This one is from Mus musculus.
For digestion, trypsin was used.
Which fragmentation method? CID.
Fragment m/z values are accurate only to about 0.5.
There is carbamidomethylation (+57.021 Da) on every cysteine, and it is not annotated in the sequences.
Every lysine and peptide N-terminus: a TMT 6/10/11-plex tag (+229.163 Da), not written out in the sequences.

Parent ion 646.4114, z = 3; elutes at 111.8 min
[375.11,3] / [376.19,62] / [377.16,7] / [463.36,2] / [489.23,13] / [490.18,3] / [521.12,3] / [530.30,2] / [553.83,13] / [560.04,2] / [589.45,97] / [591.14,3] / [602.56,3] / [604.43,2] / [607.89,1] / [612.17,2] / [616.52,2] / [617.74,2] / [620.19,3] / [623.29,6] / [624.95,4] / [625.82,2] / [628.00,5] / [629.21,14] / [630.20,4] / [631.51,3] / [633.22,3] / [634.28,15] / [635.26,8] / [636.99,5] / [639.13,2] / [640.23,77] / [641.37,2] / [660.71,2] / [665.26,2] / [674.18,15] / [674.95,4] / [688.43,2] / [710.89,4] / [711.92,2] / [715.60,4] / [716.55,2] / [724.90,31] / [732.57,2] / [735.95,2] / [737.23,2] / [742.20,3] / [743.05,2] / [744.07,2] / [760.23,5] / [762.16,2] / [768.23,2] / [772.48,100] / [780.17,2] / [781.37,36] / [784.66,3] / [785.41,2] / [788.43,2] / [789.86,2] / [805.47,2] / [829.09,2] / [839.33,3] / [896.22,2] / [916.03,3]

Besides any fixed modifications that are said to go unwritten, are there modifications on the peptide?
No modification to report.

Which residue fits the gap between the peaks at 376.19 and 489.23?
Peak-to-peak difference 113.04; matches leucine or isoleucine (L/I), residue mass 113.08.

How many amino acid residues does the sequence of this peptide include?
The peptide has 15 residues.

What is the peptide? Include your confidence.
LSPIQAGPLALGTLK
Confidence: 0.99
Alternatives: none close

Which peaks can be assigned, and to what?
376.19 y1; 489.23 y2; 839.33 b6; 553.83 b9²⁺; 589.45 b10²⁺; 674.18 b12²⁺; 724.90 b13²⁺; 781.37 b14²⁺; 629.21 y4-H2O; 772.48 b14-H2O²⁺; 377.16 y1+i; 490.18 y2+i; 630.20 y4-H2O+i

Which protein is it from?
Integrator complex assembly factor BRAT1 (Brat1, Q8C3R1), residues 290 to 304.

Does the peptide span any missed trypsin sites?
No site was missed.